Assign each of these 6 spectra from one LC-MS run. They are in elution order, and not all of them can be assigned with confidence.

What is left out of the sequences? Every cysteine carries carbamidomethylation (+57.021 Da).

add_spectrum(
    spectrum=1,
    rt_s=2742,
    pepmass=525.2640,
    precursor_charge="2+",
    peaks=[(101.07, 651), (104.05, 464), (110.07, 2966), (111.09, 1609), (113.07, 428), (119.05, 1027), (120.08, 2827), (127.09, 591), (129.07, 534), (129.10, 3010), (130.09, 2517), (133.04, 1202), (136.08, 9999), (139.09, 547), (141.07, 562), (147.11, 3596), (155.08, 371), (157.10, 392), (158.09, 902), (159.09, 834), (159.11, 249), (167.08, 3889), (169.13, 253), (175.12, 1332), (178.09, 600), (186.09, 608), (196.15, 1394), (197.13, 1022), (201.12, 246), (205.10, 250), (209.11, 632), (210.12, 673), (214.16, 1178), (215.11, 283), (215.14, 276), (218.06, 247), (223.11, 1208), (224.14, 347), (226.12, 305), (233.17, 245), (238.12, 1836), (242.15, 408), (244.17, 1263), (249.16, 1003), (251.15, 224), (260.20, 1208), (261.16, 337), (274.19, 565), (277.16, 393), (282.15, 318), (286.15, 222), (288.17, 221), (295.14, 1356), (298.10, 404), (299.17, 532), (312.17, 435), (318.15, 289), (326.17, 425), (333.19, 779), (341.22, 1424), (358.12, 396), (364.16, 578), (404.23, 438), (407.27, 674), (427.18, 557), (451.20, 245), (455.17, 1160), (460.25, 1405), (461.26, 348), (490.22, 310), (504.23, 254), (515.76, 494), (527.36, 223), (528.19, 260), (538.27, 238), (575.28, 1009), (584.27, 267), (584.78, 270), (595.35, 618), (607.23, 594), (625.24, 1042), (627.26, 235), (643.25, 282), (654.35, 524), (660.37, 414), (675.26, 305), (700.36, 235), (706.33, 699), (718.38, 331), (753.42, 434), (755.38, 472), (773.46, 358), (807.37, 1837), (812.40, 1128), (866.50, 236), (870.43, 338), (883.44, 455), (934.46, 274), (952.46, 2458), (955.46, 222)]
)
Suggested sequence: QITMDGVER isolated at M+1
Match probability: 90%
Explained intensity: 13%
Cleavages seen: 5 of 8
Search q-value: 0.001
Protein's organism: Candida albicans
Order not shown by the fragments: Q1-I2, G6-E8
Peak annotations: 175.12 y(1) | 460.25 y(4) | 575.28 y(5) | 706.33 y(6) | 807.37 y(7) | 242.15 b(2) | 158.09 y(1)-17 | 286.15 y(2)-18 | 224.14 b(2)-18 | 326.17 b(3)-17 | 101.07 a(1) | 214.16 a(2) | 515.76 prec-18^2 | 104.05 imm. M

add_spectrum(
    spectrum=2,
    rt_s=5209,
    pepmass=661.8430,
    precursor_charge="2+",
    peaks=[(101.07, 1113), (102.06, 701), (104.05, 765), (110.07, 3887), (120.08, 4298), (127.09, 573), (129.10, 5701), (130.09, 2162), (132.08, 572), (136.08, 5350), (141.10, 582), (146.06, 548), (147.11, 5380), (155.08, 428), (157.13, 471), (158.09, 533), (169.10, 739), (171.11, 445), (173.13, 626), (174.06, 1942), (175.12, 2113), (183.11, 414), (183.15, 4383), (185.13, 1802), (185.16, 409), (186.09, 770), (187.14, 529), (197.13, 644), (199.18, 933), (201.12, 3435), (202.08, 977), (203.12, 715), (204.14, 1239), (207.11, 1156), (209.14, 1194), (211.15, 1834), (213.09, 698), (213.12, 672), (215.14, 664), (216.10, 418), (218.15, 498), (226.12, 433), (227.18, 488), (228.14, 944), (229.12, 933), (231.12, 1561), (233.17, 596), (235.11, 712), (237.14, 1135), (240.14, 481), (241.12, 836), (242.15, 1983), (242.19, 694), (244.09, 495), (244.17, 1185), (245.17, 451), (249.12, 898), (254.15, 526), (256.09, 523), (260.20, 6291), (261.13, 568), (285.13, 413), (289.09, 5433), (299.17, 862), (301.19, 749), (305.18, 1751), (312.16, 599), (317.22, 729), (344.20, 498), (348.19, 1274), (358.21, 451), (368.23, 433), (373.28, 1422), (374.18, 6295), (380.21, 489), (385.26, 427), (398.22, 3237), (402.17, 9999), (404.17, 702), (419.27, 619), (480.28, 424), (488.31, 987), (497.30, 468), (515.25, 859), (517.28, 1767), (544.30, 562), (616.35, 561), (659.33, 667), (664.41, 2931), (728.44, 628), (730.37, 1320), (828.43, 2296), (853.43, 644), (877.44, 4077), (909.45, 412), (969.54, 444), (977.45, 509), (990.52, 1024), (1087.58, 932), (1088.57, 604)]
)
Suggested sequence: YAPIFANCPLR isolated at M+1
Match probability: 95%
Explained intensity: 17%
Cleavages seen: 7 of 10
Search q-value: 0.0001
Protein's organism: Candida albicans
Order not shown by the fragments: Y1-A2, N7-C8, P9-L10
Peak annotations: 175.12 y(1) | 385.26 y(3) | 659.33 y(5) | 730.37 y(6) | 877.44 y(7) | 990.52 y(8) | 1087.58 y(9) | 544.30 y(9)^2 | 235.11 b(2) | 158.09 y(1)-17 | 368.23 y(3)-17 | 207.11 a(2) | 120.08 imm. F | 136.08 imm. Y

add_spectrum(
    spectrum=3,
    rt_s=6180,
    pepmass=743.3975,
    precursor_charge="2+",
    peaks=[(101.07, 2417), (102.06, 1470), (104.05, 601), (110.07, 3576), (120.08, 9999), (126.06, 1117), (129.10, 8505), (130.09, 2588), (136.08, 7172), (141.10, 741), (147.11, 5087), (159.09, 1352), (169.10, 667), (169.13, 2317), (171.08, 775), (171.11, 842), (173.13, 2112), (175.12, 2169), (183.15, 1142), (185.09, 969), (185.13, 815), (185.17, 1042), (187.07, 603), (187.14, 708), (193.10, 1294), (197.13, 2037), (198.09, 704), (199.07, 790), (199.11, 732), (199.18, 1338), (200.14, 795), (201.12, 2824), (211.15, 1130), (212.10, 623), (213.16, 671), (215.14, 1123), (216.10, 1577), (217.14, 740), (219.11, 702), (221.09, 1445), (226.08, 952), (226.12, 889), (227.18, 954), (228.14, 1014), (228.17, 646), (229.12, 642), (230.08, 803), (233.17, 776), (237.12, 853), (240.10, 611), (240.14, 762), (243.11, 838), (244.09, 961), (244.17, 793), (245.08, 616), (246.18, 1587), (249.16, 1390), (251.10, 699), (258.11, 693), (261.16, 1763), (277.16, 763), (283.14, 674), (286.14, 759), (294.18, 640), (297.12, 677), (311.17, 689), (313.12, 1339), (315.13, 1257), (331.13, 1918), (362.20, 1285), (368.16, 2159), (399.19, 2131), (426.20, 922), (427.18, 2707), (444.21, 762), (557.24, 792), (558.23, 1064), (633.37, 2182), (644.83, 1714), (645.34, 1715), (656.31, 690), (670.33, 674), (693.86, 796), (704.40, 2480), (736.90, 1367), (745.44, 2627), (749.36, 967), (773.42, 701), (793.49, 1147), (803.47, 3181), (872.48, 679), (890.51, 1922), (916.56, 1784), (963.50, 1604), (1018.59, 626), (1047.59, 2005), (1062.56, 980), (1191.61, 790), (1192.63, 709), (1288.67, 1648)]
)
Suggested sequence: VPPPAEFNPLFEK isolated at M+1
Match probability: 60%
Peak annotations: 147.11 y(1) | 633.37 y(5) | 1191.61 y(10) | 1288.67 y(11) | 644.83 y(11)^2 | 197.13 b(2) | 294.18 b(3) | 1062.56 b(10) | 129.10 y(1)-18 | 130.09 y(1)-17 | 169.13 a(2) | 656.31 int. PPAEFN | 102.06 imm. E | 120.08 imm. F | 645.34 y(11)^2 iso1

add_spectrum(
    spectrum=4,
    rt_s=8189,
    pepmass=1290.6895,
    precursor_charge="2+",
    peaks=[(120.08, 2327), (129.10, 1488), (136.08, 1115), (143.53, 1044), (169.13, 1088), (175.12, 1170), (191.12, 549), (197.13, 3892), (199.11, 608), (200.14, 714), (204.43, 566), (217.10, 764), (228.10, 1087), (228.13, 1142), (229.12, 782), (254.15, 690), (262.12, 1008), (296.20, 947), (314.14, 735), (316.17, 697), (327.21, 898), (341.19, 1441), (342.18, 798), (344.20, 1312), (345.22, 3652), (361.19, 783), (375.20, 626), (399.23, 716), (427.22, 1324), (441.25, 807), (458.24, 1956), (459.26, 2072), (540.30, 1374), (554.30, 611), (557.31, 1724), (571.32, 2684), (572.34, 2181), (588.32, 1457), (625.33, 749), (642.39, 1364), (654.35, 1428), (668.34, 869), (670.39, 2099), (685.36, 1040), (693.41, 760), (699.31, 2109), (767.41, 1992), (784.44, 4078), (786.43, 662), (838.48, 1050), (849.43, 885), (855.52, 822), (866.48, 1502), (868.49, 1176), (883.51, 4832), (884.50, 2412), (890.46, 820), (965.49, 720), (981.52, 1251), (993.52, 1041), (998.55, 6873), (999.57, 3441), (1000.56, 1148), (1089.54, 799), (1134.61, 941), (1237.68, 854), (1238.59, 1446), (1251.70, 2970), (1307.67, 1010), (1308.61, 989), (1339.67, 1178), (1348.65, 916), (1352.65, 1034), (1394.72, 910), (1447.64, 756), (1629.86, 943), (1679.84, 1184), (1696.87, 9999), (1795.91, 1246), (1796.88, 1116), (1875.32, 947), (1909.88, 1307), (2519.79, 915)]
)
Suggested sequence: VPVFNLNVPTSCPGVPSEILNPTK isolated at M+1
Match probability: 90%
Explained intensity: 61%
Cleavages seen: 11 of 23
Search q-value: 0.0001
Order not shown by the fragments: V1-P2, F4-N5, P9-C12, P13-V15, P16-I19, P22-K24
Peak annotations: 345.22 y(3) | 459.26 y(4) | 572.34 y(5) | 998.55 y(9) | 1251.70 y(12) | 1696.87 y(16) | 1795.91 y(17) | 197.13 b(2) | 296.20 b(3) | 557.31 b(5) | 670.39 b(6) | 784.44 b(7) | 883.51 b(8) | 129.10 y(1)-18 | 327.21 y(3)-18 | 441.25 y(4)-18 | 981.52 y(9)-17 | 1394.72 y(13)-17 | 1679.84 y(16)-17 | 767.41 b(7)-17 | 866.48 b(8)-17 | 169.13 a(2) | 855.52 a(8) | 199.11 int. PT | 228.13 int. NL | 254.15 int. PGV | 262.12 int. FN | 314.14 int. PSE | 341.19 int. GVPS | 342.18 int. NLN | 344.20 int. PVF | 361.19 int. VFN | 427.22 int. PSEI | 458.24 int. PVFN | 571.32 int. PVFNL | 654.35 int. PSEILN | 120.08 imm. F

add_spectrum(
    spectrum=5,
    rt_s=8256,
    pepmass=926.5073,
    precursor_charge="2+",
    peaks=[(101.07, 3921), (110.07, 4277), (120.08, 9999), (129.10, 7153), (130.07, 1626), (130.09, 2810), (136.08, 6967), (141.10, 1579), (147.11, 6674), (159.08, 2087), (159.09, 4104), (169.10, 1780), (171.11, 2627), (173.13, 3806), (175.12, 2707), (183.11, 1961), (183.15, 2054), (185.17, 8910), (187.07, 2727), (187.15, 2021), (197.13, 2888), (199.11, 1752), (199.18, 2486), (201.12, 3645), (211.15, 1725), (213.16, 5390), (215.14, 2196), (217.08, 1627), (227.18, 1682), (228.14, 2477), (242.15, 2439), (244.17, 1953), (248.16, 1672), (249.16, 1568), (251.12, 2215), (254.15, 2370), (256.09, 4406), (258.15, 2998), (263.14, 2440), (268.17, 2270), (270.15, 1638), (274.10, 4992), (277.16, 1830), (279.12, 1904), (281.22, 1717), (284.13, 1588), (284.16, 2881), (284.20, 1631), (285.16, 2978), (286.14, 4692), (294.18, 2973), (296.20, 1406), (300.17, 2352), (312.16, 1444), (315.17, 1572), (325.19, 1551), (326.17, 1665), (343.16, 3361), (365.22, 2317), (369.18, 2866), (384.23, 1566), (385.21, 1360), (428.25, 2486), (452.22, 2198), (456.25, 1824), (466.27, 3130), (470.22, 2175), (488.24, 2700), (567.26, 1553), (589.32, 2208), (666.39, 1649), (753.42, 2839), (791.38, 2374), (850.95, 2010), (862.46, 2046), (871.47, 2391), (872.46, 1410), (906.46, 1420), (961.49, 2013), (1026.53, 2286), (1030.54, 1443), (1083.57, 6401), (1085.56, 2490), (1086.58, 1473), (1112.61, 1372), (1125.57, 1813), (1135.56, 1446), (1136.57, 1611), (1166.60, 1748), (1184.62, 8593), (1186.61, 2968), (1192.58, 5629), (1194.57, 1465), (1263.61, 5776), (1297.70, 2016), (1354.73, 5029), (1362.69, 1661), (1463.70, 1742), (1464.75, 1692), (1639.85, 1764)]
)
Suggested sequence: LVN[Deamidated]GLGLTGTTASSLTAFK
Match probability: 95%
Explained intensity: 34%
Cleavages seen: 12 of 18
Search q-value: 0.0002
Protein's organism: Candida albicans
Order not shown by the fragments: L1-V2, N3-G4, G9-A12, S14-L15
Peak annotations: 147.11 y(1) | 294.18 y(2) | 365.22 y(3) | 466.27 y(4) | 666.39 y(6) | 753.42 y(7) | 1083.57 y(11) | 1184.62 y(12) | 1297.70 y(13) | 1354.73 y(14) | 1639.85 y(17) | 213.16 b(2) | 385.21 b(4) | 129.10 y(1)-18 | 130.09 y(1)-17 | 277.16 y(2)-17 | 1166.60 y(12)-18 | 185.17 a(2) | 228.14 int. GLG | 284.20 int. LGL | 286.14 int. N[Deamidated]GL | 343.16 int. N[Deamidated]GLG | 120.08 imm. F

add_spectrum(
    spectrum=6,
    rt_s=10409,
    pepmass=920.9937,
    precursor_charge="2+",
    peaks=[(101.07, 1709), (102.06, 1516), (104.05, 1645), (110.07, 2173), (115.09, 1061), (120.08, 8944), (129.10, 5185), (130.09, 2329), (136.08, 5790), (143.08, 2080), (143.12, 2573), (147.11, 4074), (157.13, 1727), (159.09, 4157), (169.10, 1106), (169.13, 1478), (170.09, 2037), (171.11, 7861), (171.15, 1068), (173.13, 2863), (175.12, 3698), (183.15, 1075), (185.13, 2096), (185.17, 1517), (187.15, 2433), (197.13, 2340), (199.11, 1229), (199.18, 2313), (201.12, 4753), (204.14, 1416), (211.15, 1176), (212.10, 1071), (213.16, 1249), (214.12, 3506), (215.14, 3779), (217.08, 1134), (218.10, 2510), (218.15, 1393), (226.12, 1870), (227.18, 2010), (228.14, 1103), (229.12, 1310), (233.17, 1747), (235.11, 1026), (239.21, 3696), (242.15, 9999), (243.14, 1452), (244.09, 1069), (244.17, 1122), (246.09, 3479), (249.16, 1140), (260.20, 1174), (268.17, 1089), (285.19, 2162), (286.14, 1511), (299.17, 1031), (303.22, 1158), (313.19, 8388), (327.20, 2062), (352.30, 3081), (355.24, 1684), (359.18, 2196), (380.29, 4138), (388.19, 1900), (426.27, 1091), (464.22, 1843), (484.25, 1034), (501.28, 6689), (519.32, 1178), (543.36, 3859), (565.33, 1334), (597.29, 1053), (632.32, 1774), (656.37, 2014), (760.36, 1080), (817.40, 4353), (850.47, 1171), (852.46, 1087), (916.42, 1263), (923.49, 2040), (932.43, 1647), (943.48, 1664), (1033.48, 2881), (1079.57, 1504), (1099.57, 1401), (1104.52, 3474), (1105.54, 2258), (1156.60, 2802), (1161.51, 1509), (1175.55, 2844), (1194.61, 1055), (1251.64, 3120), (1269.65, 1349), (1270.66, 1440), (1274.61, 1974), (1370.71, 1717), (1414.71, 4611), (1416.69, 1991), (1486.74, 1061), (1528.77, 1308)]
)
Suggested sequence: VAAAIYGDFYLHSTIAK isolated at M+1
Match probability: 99%
Explained intensity: 36%
Cleavages seen: 10 of 16
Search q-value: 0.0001
Protein's organism: Candida albicans
Order not shown by the fragments: V1-A2, D8-L11, S13-I15
Peak annotations: 147.11 y(1) | 218.15 y(2) | 519.32 y(5) | 656.37 y(6) | 1194.61 y(10) | 1251.64 y(11) | 1414.71 y(12) | 171.11 b(2) | 242.15 b(3) | 313.19 b(4) | 426.27 b(5) | 129.10 y(1)-18 | 130.09 y(1)-17 | 201.12 y(2)-17 | 143.12 a(2) | 285.19 a(4) | 214.12 int. AAA | 327.20 int. AAAI | 110.07 imm. H | 120.08 imm. F | 136.08 imm. Y

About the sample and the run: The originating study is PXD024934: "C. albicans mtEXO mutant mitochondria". Taxon: Candida albicans. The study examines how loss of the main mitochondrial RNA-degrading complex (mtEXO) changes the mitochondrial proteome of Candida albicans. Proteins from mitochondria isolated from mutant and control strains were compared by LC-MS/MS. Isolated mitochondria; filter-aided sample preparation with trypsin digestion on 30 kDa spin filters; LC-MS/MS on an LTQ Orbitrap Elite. Sample conditions: material: isolated mitochondria; extract: FASP trypsin digest. Digestion was done with trypsin. Measured on LTQ Orbitrap Elite (HCD).